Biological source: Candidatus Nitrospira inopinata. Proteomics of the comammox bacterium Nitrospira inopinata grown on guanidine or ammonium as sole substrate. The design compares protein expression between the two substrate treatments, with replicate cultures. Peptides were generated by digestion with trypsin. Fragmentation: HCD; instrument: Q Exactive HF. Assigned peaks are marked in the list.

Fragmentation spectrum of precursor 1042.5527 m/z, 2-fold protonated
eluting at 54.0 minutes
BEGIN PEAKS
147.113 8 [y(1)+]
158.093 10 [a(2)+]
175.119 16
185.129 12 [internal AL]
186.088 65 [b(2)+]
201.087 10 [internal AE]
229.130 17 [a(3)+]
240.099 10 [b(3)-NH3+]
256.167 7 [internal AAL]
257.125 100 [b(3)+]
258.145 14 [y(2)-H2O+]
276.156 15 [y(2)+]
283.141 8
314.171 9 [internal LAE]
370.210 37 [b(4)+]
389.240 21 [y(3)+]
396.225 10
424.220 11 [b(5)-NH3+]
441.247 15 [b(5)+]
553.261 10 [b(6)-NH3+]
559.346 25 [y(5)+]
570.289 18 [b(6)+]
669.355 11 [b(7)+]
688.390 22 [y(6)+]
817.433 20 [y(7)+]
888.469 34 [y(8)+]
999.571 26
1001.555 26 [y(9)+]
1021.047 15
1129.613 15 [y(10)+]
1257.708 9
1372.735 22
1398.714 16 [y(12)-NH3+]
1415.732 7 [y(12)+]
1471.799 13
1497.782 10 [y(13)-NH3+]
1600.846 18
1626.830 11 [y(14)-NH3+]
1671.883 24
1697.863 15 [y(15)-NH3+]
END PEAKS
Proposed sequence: NAALAEVDK[Carbamyl]QLAEEGLIEK, very likely
Modifications: carbamylation on K9
Formula: C89H150N24O33
Calculated mass: 2083.0797 Da
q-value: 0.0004
Protein match: Uncharacterized protein (NITINOP_1581, A0A0S4KQ46)
Species: Candidatus Nitrospira